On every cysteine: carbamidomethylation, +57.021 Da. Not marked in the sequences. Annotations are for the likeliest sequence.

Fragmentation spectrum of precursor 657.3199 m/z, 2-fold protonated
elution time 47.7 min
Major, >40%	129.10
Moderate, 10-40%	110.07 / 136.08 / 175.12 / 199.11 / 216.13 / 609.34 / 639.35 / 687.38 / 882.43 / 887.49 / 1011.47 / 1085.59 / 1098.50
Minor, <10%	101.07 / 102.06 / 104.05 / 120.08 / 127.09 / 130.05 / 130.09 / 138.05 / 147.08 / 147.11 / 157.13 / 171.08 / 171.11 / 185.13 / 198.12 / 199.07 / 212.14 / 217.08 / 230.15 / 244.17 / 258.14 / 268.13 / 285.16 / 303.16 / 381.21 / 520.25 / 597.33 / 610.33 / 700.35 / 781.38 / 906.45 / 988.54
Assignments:
1098.50: y10
216.13: b2
882.43: y8
609.34: y5
175.12: y1
1011.47: y9
199.11: b2-NH3
781.38: y7
198.12: b2-H2O
120.08: Imm-F
102.06: Imm-E
303.16: b3
285.16: b3-H2O
Interpretation: SKSETGDSSIFR
Confidence: 0.99
Theoretical neutral mass: 1312.6259 Da
Precursor mass error: -0.5 ppm
Explained intensity: 33%
Protein: Signal-induced proliferation-associated 1-like protein 1 (Sipa1l1, Q8C0T5)
Protein positions: 286-297
Observed mass: 1312.625 Da
Order taken from the database: S1-K2, G6-D7, S8-F11
Another precursor seems to contribute: TKPTSLPISQSR (2+, m/z 657.87): b2 230.15, y6 687.38, y8 887.49, y9 988.54, y10 1085.59

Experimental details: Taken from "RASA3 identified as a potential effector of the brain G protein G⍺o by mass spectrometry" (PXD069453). Origin (species): Mus musculus. Sample conditions: material: whole brain lysate immunoprecipitate; treatment: anti-Gαo IP, GDP; dose: 100 µM nucleotide; extract: gel plug in-gel tryptic digest. Enzyme: trypsin. Tandem mass spectra were obtained on Q Exactive Plus.